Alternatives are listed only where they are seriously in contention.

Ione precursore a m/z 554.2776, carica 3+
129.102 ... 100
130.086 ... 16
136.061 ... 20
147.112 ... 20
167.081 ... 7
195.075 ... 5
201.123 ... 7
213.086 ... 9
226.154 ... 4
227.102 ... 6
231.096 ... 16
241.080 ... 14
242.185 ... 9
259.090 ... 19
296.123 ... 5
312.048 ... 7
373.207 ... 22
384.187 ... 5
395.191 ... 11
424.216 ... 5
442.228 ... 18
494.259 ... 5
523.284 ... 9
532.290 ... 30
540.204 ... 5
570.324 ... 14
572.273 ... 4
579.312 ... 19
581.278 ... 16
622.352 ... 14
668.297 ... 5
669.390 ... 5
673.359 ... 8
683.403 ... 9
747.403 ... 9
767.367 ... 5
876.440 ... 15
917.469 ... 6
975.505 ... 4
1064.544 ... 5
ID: EEIKPPAEVKS(ph)PEK
Estimated confidence: 99%
Modifications: phosphorylation on S11 | Elemental formula: C70H118N17O27P | Monoisotopic mass: 1659.8121 Da | Intensity explained: 80% | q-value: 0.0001 | Protein: Neurofilament heavy polypeptide (Nefh, P16884) | Taxon: Rattus norvegicus | Neutral mass: 1659.811 Da | Residues the ladder does not order: I3-K4, P5-E8, P12-E13
Peak assignments:
- y1-H2O, 129.102
- y1-NH3, 130.086
- y1, 147.112
- KP internal, 226.154
- PE internal, 227.102
- a2, 231.096
- b2-H2O, 241.080
- IK internal, 242.185
- b2, 259.090
- y3, 373.207
- y6 2+, 384.187
- PPAE internal, 395.191
- y4-H3PO4, 442.228
- PPAEV internal, 494.259
- y10-H3PO4 2+, 532.290
- y4, 540.204
- y5-H3PO4, 570.324
- y10-H2O 2+, 572.273
- b5-H2O, 579.312
- y10 2+, 581.278
- PPAEVK internal, 622.352
- y5, 668.297
- y6-H3PO4, 669.390
- b7-H2O, 747.403
- y6, 767.367
- b8-H2O, 876.440
- b9-H2O, 975.505

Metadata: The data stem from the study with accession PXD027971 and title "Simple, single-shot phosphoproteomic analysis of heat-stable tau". The study covers Macaca mulatta and Rattus norvegicus. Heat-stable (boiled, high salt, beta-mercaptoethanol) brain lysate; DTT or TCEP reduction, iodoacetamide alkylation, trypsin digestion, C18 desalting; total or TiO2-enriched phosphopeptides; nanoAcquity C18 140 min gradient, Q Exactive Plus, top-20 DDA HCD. Enzyme: trypsin.